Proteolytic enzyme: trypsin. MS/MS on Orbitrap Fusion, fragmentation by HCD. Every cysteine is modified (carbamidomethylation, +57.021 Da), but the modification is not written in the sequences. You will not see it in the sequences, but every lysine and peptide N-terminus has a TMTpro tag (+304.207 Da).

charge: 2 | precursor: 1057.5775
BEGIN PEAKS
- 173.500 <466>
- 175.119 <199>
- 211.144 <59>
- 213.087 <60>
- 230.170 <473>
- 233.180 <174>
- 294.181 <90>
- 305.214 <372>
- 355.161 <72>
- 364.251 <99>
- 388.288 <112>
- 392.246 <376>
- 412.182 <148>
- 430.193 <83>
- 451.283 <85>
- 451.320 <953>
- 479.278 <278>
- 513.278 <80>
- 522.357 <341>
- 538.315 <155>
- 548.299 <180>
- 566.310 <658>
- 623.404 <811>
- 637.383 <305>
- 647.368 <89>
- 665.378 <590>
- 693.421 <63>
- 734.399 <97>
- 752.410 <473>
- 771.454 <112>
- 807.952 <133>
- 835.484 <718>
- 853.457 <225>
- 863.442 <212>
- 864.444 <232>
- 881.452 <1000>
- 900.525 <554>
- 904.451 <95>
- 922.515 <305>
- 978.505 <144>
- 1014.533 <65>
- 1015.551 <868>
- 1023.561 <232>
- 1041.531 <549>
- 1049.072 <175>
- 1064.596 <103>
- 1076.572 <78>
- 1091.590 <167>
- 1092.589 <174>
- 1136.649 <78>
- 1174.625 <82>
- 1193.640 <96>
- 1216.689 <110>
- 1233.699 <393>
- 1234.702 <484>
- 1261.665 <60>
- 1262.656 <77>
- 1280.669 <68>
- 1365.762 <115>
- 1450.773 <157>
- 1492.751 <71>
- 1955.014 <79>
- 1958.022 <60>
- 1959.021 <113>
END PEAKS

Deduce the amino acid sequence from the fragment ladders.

Taking the precursor at m/z 1057.5775 with its charge of 2+, we get a neutral mass of 2113.140 Da.

Series: y; read from: C-terminus; start: water plus a proton (19.018):
y1 451.320: +432.302 = K(+304.21)
y2 522.357: +71.037 = A
y3 623.404: +101.047 = T
y5 835.484: +212.080 = possibly D + P
y6 922.515: +87.031 = S
y7 1023.561: +101.046 = T
y8 1136.649: +113.088 = L/I
y9 1233.699: +97.050 = P
Final y -> MH+: 880.45 = an unread stretch

We read the b series from the N-terminus, starting from a proton (1.007):
b1 392.246: +391.239 = S with the terminal +304.21
b2 479.278: +87.032 = S
b3 566.310: +87.032 = S
b4 665.378: +99.068 = V
b5 752.410: +87.032 = S
b6 881.452: +129.042 = E
b7 978.505: +97.053 = P
b8 1091.590: +113.085 = L/I

Sequence with mass gaps: SSSVSEPLTS<212.080>TAK. Mass does not tell L from I, so L stands for either.

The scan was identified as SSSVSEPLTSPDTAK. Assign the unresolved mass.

PD weighs 212.080, for the gap of 212.080.
Calculated mass 2113.140 Da; observed 2113.140 Da.

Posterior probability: 99%
Annotated peaks:
m/z 211.144: internal PL
m/z 213.087: internal PD
m/z 305.214: whole tag
m/z 364.251: a1
m/z 392.246: b1
m/z 451.283: a2
m/z 451.320: y1
m/z 479.278: b2
m/z 522.357: y2
m/z 538.315: a3
m/z 548.299: b3-H2O
m/z 566.310: b3
m/z 623.404: y3
m/z 637.383: a4
m/z 647.368: b4-H2O
m/z 665.378: b4
m/z 734.399: b5-H2O
m/z 752.410: b5
m/z 835.484: y5
m/z 853.457: a6
m/z 863.442: b6-H2O
m/z 864.444: b6-H2O isotope
m/z 881.452: b6
m/z 922.515: y6
m/z 978.505: b7
m/z 1023.561: y7
m/z 1049.072: parent-NH3 2+
m/z 1091.590: b8
m/z 1092.589: b8 isotope
m/z 1136.649: y8
m/z 1174.625: b9-H2O
m/z 1233.699: y9
m/z 1234.702: y9 isotope
m/z 1261.665: b10-H2O